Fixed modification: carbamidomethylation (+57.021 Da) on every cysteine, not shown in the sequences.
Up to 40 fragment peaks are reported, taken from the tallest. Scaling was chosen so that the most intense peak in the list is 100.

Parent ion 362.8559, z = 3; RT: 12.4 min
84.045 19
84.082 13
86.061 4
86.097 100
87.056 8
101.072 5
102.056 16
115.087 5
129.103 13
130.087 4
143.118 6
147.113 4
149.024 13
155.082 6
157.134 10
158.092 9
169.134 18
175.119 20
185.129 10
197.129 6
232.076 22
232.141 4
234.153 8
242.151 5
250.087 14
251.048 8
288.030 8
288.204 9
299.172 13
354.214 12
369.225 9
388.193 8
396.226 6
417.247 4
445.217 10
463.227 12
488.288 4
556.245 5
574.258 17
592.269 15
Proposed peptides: {"IANPVEGSSGR": 0.99}
PTMs: none | Chemical formula: C44H75N15O17 | Calculated monoisotopic mass: 1085.5465 Da | Error: -0.6 ppm | Bonds covered: 7 of 10 | Protein: Poly(rC)-binding protein 1 (PCBP1, Q15365) | Location: 315-325 | Order not fixed by the main ion series: I1-A2, G7-S9
What each peak is: y1 175.119 | y2 232.141 | y5 463.227 | y6 592.269 | b2 185.129 | b3 299.172 | b4 396.226 | y1-NH3 158.092 | y4-H2O 388.193 | y5-H2O 445.217 | y6-H2O 574.258 | a2 157.134 | int PV-CO 169.134 | int PV 197.129 | imm E-H2O 84.045 | imm L/I 86.097 | imm N 87.056 | imm E 102.056

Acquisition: Sample species: Homo sapiens. The study builds a deep protein sequence database for metastatic melanoma lymph node metastases in search of biomarkers. This dataset holds four patient metastases analysed with an offline strong cation exchange (SCX) step before LC-MS/MS, with each salt-step fraction injected in technical replicate. A sister dataset analysed ten metastases without fractionation. The sample: material: lymph node metastasis tissue; clinical group: metastatic melanoma; extract: tryptic peptides, SCX fractionated; method: nano-LC C18, Q Exactive top10 DDA; fraction: SCX fraction 40 mM KCl. For digestion, trypsin was used. Fragmentation by HCD.